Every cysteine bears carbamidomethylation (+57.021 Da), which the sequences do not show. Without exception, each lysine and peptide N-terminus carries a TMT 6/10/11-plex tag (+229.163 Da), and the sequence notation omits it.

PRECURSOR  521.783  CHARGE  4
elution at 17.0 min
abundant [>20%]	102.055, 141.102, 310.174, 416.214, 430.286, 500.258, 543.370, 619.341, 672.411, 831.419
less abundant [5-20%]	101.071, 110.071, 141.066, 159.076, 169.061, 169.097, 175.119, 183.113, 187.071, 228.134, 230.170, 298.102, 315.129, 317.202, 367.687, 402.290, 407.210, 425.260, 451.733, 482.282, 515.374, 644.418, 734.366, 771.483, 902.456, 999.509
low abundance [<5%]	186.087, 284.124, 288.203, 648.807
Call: SLLEVQGEPAPDHGHIR
Reliability: 99%
Mods: only the fixed ones
Calculated monoisotopic mass: 2083.1013 Da
Backbone bonds with an ion: 14 of 16
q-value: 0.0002
Observed mass: 2083.103 Da
Stretches of unproven order: Q6-E8
Fragment ions: imm. Q at 101.07; imm. E at 102.06; imm. H at 110.07; internal-PA-28 at 141.10; internal-GE-28 at 159.08; internal-GE-18 at 169.06; internal-PA at 169.10; y1 at 175.12; internal-QG at 186.09; internal-GE at 187.07; internal-VQ at 228.13; tag ion at 230.17; internal-GEP at 284.12; y2 at 288.20; y5^2 at 310.17; internal-QGE at 315.13; b1 at 317.20; y6^2 at 367.69; a2 at 402.29; y7-18^2 at 407.21; y7^2 at 416.21; y3 at 425.26; b2 at 430.29; y8^2 at 451.73; y4 at 482.28; y9^2 at 500.26; a3 at 515.37; b3 at 543.37; y5 at 619.34; a4 at 644.42; y12-17^2 at 648.81; b4 at 672.41; y6 at 734.37; b5 at 771.48; y7 at 831.42; y8 at 902.46; y9 at 999.51

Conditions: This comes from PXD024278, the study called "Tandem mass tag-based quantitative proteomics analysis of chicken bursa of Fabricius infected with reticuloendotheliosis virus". Source species: Gallus gallus. Sample conditions: strain: specific-pathogen-free chicken; material: bursa of Fabricius; fraction: 5. Protein cleavage by trypsin. Precursors were fragmented using HCD; instrument: Q Exactive Plus.